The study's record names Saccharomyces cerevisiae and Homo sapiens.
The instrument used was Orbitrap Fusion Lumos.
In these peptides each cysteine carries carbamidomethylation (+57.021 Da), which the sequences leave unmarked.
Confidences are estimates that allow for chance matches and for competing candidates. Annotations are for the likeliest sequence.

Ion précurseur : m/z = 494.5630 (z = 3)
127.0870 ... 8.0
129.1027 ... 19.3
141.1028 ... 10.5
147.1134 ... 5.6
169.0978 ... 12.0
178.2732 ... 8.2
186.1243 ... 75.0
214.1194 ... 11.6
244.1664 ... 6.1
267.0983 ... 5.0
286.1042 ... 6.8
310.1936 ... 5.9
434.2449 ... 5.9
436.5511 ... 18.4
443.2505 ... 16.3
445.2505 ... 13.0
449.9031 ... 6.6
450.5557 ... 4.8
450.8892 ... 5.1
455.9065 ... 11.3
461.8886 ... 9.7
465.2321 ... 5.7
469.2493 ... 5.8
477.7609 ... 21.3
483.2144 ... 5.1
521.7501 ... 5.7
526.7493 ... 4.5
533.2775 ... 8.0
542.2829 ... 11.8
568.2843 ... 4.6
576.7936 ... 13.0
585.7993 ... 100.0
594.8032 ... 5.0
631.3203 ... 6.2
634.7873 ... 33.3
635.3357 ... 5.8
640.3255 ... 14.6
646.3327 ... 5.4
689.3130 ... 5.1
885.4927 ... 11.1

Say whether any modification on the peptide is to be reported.
Yes, the peptide is modified: phosphorylation on S5.

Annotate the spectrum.
y10-H3PO4++: 585.7993
a2: 186.1243
y10++: 634.7873
y8-H3PO4++: 477.7609
y1-H2O: 129.1027
y7++: 443.2505
y9-H3PO4++: 542.2829
b2: 214.1194
y7: 885.4927
y7-H2O++: 434.2449
y11-H3PO4++: 635.3357
y1: 147.1134
y8++: 526.7493

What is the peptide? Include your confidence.
NVSES(+79.97)PNRKNEK
Match probability: 99%
Not ruled out: none

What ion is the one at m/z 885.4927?
That peak, m/z 885.4927, is y7: the last 7 residues (PNRKNEK), charge 1+.

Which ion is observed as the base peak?
m/z 585.7993 is y10-H3PO4++: the last 10 residues (SESPNRKNEK), charge 2+ after loss of phosphoric acid.